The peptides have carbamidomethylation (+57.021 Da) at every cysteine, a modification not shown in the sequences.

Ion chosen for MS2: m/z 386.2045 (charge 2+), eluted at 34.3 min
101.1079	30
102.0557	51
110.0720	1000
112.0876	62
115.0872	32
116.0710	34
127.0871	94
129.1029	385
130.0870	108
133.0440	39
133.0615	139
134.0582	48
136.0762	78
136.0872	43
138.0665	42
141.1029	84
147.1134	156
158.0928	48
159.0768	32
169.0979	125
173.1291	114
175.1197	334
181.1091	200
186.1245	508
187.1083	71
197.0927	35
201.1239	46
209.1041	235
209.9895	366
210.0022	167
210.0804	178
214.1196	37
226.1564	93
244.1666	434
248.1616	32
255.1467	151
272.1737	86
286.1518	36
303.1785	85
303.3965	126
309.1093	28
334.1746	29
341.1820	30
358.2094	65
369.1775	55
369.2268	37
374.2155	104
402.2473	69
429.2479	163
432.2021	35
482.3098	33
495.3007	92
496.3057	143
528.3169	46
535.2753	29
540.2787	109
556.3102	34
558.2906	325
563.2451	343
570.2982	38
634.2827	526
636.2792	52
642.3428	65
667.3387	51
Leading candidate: NVEANPK - 99%
Calculated mass: 770.3923 Da
Share of listed intensity explained: 30%
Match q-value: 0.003
Peptide ends: one end was not made by the enzyme
Order taken from the database: N1-V2
Fragment matches:
* 147.1134 = y(1)
* 244.1666 = y(2)
* 358.2094 = y(3)
* 429.2479 = y(4)
* 558.2906 = y(5)
* 214.1196 = b(2)
* 129.1029 = y(1)-H2O
* 130.0870 = y(1)-NH3
* 226.1564 = y(2)-H2O
* 341.1820 = y(3)-NH3
* 540.2787 = y(5)-H2O
* 197.0927 = b(2)-NH3
* 186.1245 = a(2)
* 101.1079 = K immonium
* 102.0557 = E immonium

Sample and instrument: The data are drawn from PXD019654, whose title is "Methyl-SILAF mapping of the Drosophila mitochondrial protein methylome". Sample origin: Drosophila melanogaster. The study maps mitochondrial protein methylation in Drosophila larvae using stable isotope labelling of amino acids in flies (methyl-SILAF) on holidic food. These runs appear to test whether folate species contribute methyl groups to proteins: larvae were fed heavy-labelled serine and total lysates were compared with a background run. The protease used was trypsin. Fragmentation: HCD.